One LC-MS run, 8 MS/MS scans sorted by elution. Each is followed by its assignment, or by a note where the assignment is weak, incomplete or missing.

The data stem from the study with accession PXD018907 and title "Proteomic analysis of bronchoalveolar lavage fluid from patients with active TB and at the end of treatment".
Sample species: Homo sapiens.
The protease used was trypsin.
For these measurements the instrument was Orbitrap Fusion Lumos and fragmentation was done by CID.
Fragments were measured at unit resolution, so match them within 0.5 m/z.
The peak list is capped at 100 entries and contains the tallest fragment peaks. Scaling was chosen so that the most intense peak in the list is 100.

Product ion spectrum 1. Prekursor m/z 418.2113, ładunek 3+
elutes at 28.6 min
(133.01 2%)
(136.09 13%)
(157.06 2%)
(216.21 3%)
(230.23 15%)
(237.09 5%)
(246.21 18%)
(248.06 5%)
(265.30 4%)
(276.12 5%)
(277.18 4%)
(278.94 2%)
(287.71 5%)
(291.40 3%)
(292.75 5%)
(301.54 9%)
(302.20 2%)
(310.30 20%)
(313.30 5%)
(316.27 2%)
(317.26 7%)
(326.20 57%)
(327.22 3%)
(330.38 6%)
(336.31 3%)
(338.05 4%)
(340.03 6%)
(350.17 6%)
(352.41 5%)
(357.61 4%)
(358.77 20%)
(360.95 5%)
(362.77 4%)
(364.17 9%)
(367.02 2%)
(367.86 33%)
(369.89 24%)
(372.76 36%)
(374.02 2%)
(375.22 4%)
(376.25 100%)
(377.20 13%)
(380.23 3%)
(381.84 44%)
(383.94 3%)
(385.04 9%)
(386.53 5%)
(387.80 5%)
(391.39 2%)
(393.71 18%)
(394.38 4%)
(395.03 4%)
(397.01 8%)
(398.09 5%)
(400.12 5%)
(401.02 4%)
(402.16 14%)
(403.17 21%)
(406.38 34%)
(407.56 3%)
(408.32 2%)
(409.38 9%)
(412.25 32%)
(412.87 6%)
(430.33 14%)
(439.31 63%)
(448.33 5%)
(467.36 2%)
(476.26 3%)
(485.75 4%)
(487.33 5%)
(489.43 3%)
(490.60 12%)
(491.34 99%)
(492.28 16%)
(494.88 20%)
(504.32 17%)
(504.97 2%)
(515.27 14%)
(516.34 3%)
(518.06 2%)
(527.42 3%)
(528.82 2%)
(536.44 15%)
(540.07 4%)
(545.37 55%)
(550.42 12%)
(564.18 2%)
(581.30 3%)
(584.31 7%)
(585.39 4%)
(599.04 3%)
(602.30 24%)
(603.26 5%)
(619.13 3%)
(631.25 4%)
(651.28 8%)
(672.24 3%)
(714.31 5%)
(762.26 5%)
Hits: {"YTHLSC(cam)DK(tmt)": 0.99}
Calculated mass: 1251.6121 Da
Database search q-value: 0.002
Fragment matches: 136.09 [Imm-Y], 246.21 [y2++], 301.54 [b5++], 326.20 [y3++], 364.17 [y7+++], 369.89 [y4++], 372.76 [b6-H2O++], 376.25 [y1+], 377.20 [y1+ M+1], 381.84 [b6++], 402.16 [b3+], 412.25 [prec-H2O+++], 430.33 [b7-H2O++], 439.31 [b7++], 491.34 [y2+], 492.28 [y2+ M+1], 494.88 [y6++], 515.27 [b4+], 516.34 [b4+ M+1], 536.44 [y7-H2O++], 545.37 [y7++], 602.30 [b5+], 603.26 [b5+ M+1], 651.28 [y3+], 762.26 [b6+]

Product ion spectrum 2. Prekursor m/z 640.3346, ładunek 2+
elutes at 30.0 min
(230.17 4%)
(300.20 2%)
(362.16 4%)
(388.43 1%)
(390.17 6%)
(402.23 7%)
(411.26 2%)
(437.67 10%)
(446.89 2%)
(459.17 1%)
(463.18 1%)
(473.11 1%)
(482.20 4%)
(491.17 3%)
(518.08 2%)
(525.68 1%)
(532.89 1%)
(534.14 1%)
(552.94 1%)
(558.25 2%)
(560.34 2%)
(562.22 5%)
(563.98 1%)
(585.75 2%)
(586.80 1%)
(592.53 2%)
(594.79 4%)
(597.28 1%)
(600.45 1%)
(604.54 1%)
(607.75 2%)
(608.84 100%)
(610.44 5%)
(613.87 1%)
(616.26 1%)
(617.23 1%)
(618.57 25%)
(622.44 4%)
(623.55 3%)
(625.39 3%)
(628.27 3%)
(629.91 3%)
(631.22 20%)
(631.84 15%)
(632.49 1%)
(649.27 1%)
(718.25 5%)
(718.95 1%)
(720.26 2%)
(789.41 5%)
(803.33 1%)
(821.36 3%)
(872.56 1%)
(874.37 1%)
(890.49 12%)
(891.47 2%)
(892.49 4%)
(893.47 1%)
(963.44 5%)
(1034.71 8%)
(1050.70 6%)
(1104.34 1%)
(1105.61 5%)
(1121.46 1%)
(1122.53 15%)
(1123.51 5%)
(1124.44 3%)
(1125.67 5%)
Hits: {"(tmt)-C(cam)TASATAAAAR": 0.99}
Calculated mass: 1278.6553 Da
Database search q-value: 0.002
Cleavage: one end was not made by the enzyme
Fragment matches: 230.17 [y5++], 362.16 [a1+], 390.17 [b1+], 491.17 [b2+], 560.34 [y6+], 562.22 [b3+], 718.25 [y8+], 720.26 [b5+], 789.41 [y9+], 821.36 [b6+], 890.49 [y10+], 891.47 [y10+ M+1], 892.49 [b7+], 893.47 [b7+ M+1], 963.44 [b8+], 1105.61 [b10+]

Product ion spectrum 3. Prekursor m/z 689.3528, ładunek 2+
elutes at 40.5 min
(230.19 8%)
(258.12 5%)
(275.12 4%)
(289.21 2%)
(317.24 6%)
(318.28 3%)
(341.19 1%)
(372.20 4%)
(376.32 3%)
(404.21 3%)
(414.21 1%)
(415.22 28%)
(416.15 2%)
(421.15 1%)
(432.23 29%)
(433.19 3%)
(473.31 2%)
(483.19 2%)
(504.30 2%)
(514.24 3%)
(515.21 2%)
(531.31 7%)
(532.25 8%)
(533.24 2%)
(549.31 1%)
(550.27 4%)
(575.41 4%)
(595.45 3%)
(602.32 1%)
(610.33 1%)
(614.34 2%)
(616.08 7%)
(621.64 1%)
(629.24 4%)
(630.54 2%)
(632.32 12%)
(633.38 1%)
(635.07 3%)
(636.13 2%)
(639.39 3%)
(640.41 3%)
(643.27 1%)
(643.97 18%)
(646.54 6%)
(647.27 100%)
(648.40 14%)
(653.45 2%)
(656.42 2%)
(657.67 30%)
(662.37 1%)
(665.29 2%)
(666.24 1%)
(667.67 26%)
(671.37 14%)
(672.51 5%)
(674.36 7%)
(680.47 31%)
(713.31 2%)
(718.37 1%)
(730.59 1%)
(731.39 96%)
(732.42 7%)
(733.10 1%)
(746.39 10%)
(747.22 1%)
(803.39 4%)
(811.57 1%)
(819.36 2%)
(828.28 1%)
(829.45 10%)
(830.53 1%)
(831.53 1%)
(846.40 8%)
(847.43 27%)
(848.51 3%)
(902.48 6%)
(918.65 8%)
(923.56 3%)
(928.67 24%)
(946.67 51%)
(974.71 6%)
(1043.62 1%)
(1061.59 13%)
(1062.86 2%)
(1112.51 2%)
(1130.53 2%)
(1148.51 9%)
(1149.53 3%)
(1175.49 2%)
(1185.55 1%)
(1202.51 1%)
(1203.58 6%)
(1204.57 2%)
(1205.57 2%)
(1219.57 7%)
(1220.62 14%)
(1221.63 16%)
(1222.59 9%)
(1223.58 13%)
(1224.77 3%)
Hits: {"(tmt)-SSQDVTVPC(cam)R": 0.99}
Calculated mass: 1376.6921 Da
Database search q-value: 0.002
Cleavage: one end was not made by the enzyme
Fragment matches: 289.21 [a1+], 317.24 [b1+], 376.32 [a2+], 404.21 [b2+], 415.22 [y3-NH3+], 416.15 [y3-NH3+ M+1], 432.23 [y3+], 433.19 [y3+ M+1], 504.30 [a3+], 531.31 [y4+], 532.25 [b3+], 533.24 [b3+ M+1], 614.34 [y5-H2O+], 629.24 [b4-H2O+], 632.32 [y5+], 633.38 [y5+ M+1], 647.27 [b4+], 648.40 [b4+ M+1], 680.47 [prec-H2O++], 713.31 [y6-H2O+], 731.39 [y6+], 732.42 [y6+ M+1], 746.39 [b5+], 747.22 [b5+ M+1], 829.45 [b6-H2O+], 830.53 [b6-H2O+ M+1], 846.40 [y7+], 847.43 [b6+], 848.51 [b6+ M+1], 946.67 [b7+], 1061.59 [y9+], 1203.58 [b9+], 1204.57 [b9+ M+1]

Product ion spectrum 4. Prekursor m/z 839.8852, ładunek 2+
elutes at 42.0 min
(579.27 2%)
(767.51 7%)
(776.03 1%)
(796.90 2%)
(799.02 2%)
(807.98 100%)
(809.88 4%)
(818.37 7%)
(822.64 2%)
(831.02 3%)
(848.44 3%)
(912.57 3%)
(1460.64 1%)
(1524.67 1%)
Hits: {"(tmt)-YGEM(ox)ADC(cam)C(cam)AK(tmt)": 0.75}
Fragment matches: 579.27 [b3+], 767.51 [y4+], 831.02 [prec-H2O++], 912.57 [b6+]

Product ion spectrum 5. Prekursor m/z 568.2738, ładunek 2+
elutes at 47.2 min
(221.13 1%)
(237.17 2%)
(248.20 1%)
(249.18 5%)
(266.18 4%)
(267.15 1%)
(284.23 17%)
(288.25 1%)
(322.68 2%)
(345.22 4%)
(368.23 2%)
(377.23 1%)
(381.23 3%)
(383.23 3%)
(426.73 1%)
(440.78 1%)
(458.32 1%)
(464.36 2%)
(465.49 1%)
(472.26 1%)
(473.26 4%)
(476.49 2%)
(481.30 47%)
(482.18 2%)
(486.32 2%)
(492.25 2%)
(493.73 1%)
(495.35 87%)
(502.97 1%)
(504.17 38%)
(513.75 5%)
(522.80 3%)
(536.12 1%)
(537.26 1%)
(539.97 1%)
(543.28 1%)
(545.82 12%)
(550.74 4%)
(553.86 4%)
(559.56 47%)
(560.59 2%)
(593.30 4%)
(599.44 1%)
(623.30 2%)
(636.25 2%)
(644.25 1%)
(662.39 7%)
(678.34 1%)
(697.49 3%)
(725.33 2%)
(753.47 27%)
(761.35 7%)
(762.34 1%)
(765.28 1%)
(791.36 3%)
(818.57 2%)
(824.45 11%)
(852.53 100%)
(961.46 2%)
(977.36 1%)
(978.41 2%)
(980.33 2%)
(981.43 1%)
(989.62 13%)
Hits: {"(tmt)-DFTC(cam)VHQ": 0.99}
Calculated mass: 1134.5331 Da
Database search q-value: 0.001
Cleavage: one end was not made by the enzyme
Fragment matches: 266.18 [y2-H2O+], 284.23 [y2+], 345.22 [b1+], 383.23 [y3+], 464.36 [a2+], 492.25 [b2+], 495.35 [b6++], 559.56 [prec-H2O++], 593.30 [b3+], 753.47 [b4+], 791.36 [y6+], 824.45 [a5+], 852.53 [b5+], 961.46 [a6+], 989.62 [b6+]

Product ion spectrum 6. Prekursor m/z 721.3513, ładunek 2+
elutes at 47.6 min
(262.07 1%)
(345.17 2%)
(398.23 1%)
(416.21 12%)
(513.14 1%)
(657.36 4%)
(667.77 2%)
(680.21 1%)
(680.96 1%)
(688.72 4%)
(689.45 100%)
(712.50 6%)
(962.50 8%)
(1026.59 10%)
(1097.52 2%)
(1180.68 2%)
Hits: {"(tmt)-DSGFQM(ox)N(deam)QLR": 0.50}
Fragment matches: 345.17 [b1+], 398.23 [y3-H2O+], 416.21 [y3+], 712.50 [prec-H2O++], 1026.59 [b7+]

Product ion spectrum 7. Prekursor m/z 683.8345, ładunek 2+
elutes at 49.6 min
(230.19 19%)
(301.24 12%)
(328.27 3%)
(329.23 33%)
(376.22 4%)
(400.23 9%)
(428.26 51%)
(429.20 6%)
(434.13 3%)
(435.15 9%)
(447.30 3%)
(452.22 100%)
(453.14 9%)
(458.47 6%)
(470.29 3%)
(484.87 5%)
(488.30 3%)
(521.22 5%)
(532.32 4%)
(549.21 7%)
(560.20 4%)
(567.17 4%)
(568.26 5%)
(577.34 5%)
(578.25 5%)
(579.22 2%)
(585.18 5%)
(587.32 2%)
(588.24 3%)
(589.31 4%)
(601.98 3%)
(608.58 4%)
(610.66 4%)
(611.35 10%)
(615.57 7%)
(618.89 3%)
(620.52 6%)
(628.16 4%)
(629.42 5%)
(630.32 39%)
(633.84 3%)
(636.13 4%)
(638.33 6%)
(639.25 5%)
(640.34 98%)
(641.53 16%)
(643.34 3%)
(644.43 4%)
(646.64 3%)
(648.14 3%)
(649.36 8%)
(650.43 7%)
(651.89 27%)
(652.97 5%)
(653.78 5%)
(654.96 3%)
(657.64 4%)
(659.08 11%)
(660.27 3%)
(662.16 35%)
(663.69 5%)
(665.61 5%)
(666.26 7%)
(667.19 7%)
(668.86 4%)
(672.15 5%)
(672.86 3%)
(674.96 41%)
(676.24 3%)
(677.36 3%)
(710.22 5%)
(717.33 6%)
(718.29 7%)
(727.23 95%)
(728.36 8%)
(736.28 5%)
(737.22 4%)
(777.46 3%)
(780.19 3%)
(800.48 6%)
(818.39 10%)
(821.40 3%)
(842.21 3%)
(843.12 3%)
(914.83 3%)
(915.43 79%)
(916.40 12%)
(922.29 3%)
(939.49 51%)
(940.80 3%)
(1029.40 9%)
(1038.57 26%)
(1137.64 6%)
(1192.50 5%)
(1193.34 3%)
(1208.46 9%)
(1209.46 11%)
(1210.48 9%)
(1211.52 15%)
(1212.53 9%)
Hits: {"(tmt)-VVPDC(cam)N(deam)NYR": 0.99}
Calculated mass: 1365.6550 Da
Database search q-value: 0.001
Fragment matches: 301.24 [a1+], 329.23 [b1+], 400.23 [a2+], 428.26 [b2+], 429.20 [b2+ M+1], 435.15 [y3-NH3+], 452.22 [y3+], 453.14 [y3+ M+1], 567.17 [y4+], 640.34 [b4+], 641.53 [b4+ M+1], 674.96 [prec-H2O++], 710.22 [y5-NH3+], 727.23 [y5+], 728.36 [y5+ M+1], 800.48 [b5+], 842.21 [y6+], 915.43 [b6+], 916.40 [b6+ M+1], 922.29 [y7-NH3+], 939.49 [y7+], 1029.40 [b7+], 1038.57 [y8+], 1192.50 [b8+], 1193.34 [b8+ M+1]

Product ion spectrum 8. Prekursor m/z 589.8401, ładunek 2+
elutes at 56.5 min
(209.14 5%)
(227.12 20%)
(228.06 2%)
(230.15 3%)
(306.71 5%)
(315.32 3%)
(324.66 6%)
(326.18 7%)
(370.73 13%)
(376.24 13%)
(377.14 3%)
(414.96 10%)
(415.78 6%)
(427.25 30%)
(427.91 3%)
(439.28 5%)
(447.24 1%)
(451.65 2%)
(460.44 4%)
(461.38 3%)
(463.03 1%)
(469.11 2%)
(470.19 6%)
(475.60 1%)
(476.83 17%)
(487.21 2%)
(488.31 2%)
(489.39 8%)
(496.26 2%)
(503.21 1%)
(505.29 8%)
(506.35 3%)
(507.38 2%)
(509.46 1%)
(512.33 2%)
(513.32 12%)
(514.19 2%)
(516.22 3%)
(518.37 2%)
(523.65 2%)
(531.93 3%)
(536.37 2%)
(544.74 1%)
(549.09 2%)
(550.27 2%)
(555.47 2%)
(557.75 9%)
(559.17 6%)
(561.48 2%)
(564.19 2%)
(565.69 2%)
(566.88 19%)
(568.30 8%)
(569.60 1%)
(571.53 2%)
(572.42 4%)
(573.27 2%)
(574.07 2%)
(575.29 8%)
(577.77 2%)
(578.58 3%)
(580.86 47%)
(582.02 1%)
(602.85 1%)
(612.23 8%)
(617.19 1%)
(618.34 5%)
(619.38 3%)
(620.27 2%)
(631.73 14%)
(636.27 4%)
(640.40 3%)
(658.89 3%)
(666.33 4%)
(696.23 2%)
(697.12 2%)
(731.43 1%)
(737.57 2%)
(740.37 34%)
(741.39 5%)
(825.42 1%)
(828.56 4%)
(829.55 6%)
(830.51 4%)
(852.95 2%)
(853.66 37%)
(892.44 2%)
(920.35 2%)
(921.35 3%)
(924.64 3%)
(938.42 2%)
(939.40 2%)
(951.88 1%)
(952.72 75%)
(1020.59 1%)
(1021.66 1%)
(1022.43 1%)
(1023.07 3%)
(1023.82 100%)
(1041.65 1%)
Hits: {"(tmt)-GPEVQLVAH": 0.99}
Calculated mass: 1177.6658 Da
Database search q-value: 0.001
Cleavage: one end was not made by the enzyme
Fragment matches: 209.14 [y2-H2O+], 227.12 [y2+], 326.18 [y3+], 439.28 [y4+], 513.32 [b3+], 514.19 [b3+ M+1], 550.27 [y5-NH3+], 580.86 [prec-H2O++], 612.23 [b4+], 666.33 [y6+], 740.37 [b5+], 741.39 [b5+ M+1], 853.66 [b6+], 952.72 [b7+], 1023.82 [b8+]